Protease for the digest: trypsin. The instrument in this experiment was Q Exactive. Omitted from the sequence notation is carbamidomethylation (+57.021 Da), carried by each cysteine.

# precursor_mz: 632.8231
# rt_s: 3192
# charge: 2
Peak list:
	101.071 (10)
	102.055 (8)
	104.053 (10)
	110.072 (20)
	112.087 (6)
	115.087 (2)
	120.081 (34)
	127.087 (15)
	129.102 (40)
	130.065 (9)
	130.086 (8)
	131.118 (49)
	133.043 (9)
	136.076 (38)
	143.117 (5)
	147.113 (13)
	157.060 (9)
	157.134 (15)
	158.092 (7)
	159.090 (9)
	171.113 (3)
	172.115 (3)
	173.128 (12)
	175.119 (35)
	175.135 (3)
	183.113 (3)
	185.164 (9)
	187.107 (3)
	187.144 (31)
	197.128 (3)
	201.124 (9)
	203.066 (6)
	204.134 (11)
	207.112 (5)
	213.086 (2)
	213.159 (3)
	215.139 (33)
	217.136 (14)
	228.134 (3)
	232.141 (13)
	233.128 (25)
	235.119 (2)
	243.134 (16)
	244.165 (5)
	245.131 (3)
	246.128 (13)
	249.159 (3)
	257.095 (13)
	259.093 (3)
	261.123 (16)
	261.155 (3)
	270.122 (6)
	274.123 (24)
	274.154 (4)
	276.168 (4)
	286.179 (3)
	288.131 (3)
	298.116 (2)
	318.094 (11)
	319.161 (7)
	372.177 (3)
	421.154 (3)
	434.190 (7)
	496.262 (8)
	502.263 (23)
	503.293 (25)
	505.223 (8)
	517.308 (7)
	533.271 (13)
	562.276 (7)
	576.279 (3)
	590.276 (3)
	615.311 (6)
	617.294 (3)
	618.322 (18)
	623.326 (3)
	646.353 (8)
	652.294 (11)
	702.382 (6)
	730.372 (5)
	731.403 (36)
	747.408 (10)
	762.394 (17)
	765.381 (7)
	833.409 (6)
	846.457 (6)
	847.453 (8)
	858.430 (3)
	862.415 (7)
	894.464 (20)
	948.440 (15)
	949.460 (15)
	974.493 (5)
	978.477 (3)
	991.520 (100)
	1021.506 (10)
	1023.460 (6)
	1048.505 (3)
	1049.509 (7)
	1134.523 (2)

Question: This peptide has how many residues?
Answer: A total of 10 residues.

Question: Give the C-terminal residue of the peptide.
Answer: R = arginine.

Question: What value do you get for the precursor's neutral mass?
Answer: Applying (m/z − 1.00728) × 2 yields 1263.632 Da.

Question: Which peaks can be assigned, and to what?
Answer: Imm-R-NH3 112.087; Imm-C(cam) 133.043; Imm-Y 136.076; y(1)-NH3 158.092; y(1) 175.119; a(2) 246.128; b(2) 274.123; internal-CPY 421.154; y(8)(2+) 496.262; y(4) 503.293; y(9)(2+) 576.279; y(5) 618.322; y(6) 731.403; y(7) 894.464; y(8)-NH3 974.493; y(8) 991.520; y(9)-NH3 1134.523

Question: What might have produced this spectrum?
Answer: ICPYLDTINR
Reliability: 99%

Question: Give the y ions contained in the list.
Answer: y1, y4, y5, y6, y7, y8 and y9.

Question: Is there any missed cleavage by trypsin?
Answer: Zero missed sites.

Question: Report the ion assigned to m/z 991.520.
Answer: Peak m/z 991.520 -> y(8): the last 8 residues (PYLDTINR), charge 1+.

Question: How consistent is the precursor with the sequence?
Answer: Error in ppm: +2.8 (calculated m/z 632.8214).